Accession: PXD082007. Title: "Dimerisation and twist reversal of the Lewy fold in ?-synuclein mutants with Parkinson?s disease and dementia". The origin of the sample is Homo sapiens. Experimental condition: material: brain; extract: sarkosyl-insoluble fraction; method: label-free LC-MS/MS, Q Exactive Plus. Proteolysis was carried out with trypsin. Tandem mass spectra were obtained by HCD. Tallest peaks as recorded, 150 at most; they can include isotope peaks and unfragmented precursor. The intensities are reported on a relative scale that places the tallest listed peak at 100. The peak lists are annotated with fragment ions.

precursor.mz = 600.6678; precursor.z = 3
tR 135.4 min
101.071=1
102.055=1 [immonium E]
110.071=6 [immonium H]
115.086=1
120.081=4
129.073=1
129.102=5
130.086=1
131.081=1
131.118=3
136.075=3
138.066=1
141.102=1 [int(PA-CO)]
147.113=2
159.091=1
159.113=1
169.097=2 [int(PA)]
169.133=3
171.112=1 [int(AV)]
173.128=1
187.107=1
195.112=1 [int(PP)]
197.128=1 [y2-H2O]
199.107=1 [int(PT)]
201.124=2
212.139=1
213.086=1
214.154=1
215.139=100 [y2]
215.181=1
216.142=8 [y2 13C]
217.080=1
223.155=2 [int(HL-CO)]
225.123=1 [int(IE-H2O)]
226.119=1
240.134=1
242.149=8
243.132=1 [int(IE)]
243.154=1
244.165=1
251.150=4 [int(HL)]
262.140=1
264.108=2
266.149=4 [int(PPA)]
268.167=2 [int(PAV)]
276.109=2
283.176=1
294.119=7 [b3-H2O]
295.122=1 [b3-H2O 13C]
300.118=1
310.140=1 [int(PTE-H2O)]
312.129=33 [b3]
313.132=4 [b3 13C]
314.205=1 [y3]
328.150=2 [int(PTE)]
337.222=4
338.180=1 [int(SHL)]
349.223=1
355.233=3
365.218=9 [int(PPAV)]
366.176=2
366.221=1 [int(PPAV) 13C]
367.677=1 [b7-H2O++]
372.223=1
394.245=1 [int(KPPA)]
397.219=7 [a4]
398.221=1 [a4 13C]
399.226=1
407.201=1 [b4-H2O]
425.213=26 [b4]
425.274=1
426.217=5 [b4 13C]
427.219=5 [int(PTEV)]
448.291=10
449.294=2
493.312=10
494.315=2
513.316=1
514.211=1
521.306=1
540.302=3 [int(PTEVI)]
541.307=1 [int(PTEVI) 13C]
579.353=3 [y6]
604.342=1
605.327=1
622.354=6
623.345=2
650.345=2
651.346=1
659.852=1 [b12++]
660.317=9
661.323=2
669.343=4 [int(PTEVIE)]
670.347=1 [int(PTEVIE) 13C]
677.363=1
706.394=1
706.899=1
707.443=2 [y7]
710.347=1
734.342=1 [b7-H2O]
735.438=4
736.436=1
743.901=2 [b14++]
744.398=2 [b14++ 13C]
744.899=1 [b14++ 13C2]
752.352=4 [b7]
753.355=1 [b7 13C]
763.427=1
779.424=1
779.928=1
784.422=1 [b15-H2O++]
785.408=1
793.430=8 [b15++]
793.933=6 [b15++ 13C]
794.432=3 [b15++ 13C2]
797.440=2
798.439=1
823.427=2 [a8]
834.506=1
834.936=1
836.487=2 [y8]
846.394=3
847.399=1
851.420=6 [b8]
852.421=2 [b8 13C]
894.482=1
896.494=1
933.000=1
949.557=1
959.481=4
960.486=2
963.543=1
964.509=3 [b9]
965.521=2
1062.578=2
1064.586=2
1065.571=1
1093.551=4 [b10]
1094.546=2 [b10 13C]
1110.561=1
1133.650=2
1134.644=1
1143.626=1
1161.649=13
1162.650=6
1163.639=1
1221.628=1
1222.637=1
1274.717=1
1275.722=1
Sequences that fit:
* SSHLPTEVIEKPPAVPV (firm)
Theoretical neutral mass: 1798.9829 Da
Precursor error: -0.7 ppm
Protein match: Microtubule-associated protein 1B (MAP1B, P46821)
Location: 1345-1361
Taxon: Homo sapiens
Specificity: one end was not made by the enzyme
Residues whose order the peaks leave open: S1-H3, P5-E7, P13-A14, P16-V17